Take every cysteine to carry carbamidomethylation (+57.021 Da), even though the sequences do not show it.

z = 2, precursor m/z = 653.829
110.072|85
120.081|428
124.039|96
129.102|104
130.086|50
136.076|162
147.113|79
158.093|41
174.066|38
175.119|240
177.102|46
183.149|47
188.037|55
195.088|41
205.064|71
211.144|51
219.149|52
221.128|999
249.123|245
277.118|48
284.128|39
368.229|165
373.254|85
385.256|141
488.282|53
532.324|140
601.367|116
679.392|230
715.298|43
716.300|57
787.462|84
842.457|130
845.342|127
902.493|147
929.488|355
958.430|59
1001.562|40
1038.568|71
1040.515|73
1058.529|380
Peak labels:
F immonium 120.081
Y immonium 136.076
y1-NH3 158.093
y1 175.119
PL-CO internal 183.149
PL internal 211.144
a2 221.128
b2 249.123
FE internal 277.118
y3-NH3 368.229
y3 385.256
y4 532.324
y5 679.392
y6 842.457
y7 929.488
y8-H2O 1040.515
y8 1058.529
Match: TFESYFFPLR
Conf.: high
PTMs: none; Monoisotopic mass: 1305.6394 Da; Backbone bonds with an ion: 7 of 9; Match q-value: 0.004; Observed mass: 1305.643 Da; Cleavage: one end was not made by the enzyme; Residues whose order the peaks leave open: T1-F2, P8-L9

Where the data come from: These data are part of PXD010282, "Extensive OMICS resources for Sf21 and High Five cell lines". Species in the dataset: Spodoptera frugiperda and Trichoplusia ni. Recorded for this sample: strain: Sf21; material: cells; extract: tryptic peptides, high pH reversed-phase prefractionated; method: MaxQuant Andromeda peak list, HCD FTMS. Protein digestion was performed with trypsin. Fragments with a clear isotope pattern were recalculated as singly charged ions.